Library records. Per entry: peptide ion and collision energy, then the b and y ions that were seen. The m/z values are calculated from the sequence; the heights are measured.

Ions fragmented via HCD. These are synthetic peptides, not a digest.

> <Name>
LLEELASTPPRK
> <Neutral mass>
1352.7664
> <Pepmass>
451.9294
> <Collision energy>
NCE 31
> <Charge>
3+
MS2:
mz 147.113 intens 4 <y1>;
mz 227.175 intens 25 <b2>;
mz 249.163 intens 15 <y4++>;
mz 299.687 intens 3 <y5++>;
mz 303.214 intens 3 <y2>;
mz 343.203 intens 2 <y6++>;
mz 356.218 intens 3 <b3>;
mz 378.722 intens 7 <y7++>;
mz 400.267 intens 15 <y3>;
mz 435.264 intens 12 <y8++>;
mz 485.261 intens 11 <b4>;
mz 497.319 intens 100 <y4>;
mz 499.785 intens 10 <y9++>;
mz 564.306 intens 24 <y10++>;
mz 598.367 intens 35 <y5>;
mz 620.848 intens 14 <y11++>;
mz 669.382 intens 2 <b6>;
mz 685.399 intens 73 <y6>;
mz 756.436 intens 60 <y7>;
mz 869.520 intens 20 <y8>;
mz 998.563 intens 7 <y9>

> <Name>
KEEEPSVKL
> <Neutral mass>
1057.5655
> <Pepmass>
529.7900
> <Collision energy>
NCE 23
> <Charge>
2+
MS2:
mz 132.102 intens 6 <y1>;
mz 258.145 intens 4 <b2>;
mz 260.197 intens 31 <y2>;
mz 359.265 intens 3 <y3>;
mz 387.187 intens 5 <b3>;
mz 446.297 intens 1 <y4>;
mz 464.243 intens 9 <b8++>;
mz 516.230 intens 22 <b4>;
mz 543.350 intens 28 <y5>;
mz 613.283 intens 1 <b5>;
mz 672.393 intens 5 <y6>;
mz 700.315 intens 9 <b6>;
mz 799.383 intens 100 <b7>;
mz 801.435 intens 17 <y7>;
mz 927.478 intens 10 <b8>;
mz 930.478 intens 38 <y8>

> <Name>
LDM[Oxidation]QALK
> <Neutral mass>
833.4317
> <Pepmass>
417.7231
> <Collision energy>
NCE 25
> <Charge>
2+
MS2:
mz 147.113 intens 20 <y1>;
mz 229.118 intens 20 <b2>;
mz 260.197 intens 8 <y2>;
mz 303.668 intens 4 <y5++>;
mz 331.234 intens 6 <y3>;
mz 361.181 intens 3 <y6++>;
mz 376.154 intens 4 <b3>;
mz 459.293 intens 7 <y4>;
mz 504.212 intens 2 <b4>;
mz 575.249 intens 10 <b5>;
mz 606.328 intens 46 <y5>;
mz 688.333 intens 4 <b6>;
mz 721.355 intens 100 <y6>

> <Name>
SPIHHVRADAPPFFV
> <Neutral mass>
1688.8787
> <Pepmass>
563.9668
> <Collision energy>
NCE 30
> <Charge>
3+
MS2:
mz 118.086 intens 21 <y1>;
mz 185.092 intens 1 <b2>;
mz 265.155 intens 38 <y2>;
mz 298.176 intens 1 <b3>;
mz 435.235 intens 6 <b4>;
mz 507.267 intens 4 <b9++>;
mz 542.786 intens 65 <b10++>;
mz 572.294 intens 3 <b5>;
mz 591.312 intens 71 <b11++>;
mz 639.839 intens 40 <b12++>;
mz 671.362 intens 2 <b6>;
mz 713.373 intens 100 <b13++>;
mz 786.907 intens 18 <b14++>;
mz 827.464 intens 1 <b7>;
mz 1013.528 intens 6 <b9>;
mz 1084.565 intens 10 <b10>

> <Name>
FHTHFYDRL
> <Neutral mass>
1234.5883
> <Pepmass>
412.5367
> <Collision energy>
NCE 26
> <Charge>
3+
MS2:
mz 132.102 intens 2 <y1>;
mz 262.124 intens 18 <b4++>;
mz 285.135 intens 38 <b2>;
mz 288.203 intens 14 <y2>;
mz 335.658 intens 4 <b5++>;
mz 357.184 intens 18 <y5++>;
mz 386.182 intens 15 <b3>;
mz 403.230 intens 37 <y3>;
mz 417.190 intens 2 <b6++>;
mz 425.714 intens 20 <y6++>;
mz 474.704 intens 2 <b7++>;
mz 476.238 intens 58 <y7++>;
mz 523.241 intens 29 <b4>;
mz 544.767 intens 70 <y8++>;
mz 552.754 intens 1 <b8++>;
mz 566.293 intens 100 <y4>;
mz 670.310 intens 3 <b5>;
mz 713.362 intens 67 <y5>;
mz 850.421 intens 20 <y6>;
mz 951.468 intens 6 <y7>

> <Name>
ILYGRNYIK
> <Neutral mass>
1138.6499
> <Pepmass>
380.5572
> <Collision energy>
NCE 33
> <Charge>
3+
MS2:
mz 147.113 intens 100 <y1>;
mz 227.175 intens 11 <b2>;
mz 260.197 intens 29 <y2>;
mz 375.716 intens 4 <y6++>;
mz 423.260 intens 4 <y3>;
mz 447.260 intens 3 <b4>;
mz 457.248 intens 29 <y7++>;
mz 513.790 intens 12 <y8++>;
mz 750.426 intens 39 <y6>;
mz 880.468 intens 10 <b7>;
mz 913.489 intens 31 <y7>

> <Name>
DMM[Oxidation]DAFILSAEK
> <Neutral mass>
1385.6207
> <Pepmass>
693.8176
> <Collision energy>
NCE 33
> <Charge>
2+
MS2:
mz 147.113 intens 32 <y1>;
mz 247.075 intens 36 <b2>;
mz 276.155 intens 20 <y2>;
mz 347.193 intens 33 <y3>;
mz 394.110 intens 42 <b3>;
mz 434.225 intens 100 <y4>;
mz 509.137 intens 19 <b4>;
mz 547.309 intens 91 <y5>;
mz 570.784 intens 8 <y10++>;
mz 580.174 intens 20 <b5>;
mz 636.304 intens 5 <y11++>;
mz 660.393 intens 72 <y6>;
mz 727.243 intens 9 <b6>;
mz 807.461 intens 99 <y7>;
mz 840.327 intens 4 <b7>;
mz 878.498 intens 51 <y8>;
mz 953.411 intens 2 <b8>;
mz 993.525 intens 88 <y9>;
mz 1140.561 intens 28 <y10>

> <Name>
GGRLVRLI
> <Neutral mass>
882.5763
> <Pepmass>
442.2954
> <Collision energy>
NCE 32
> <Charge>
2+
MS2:
mz 115.050 intens 19 <b2>;
mz 132.102 intens 50 <y1>;
mz 245.186 intens 25 <y2>;
mz 271.151 intens 31 <b3>;
mz 320.206 intens 88 <b6++>;
mz 384.235 intens 6 <b4>;
mz 385.274 intens 6 <y6++>;
mz 401.287 intens 31 <y3>;
mz 483.304 intens 38 <b5>;
mz 500.355 intens 81 <y4>;
mz 613.440 intens 100 <y5>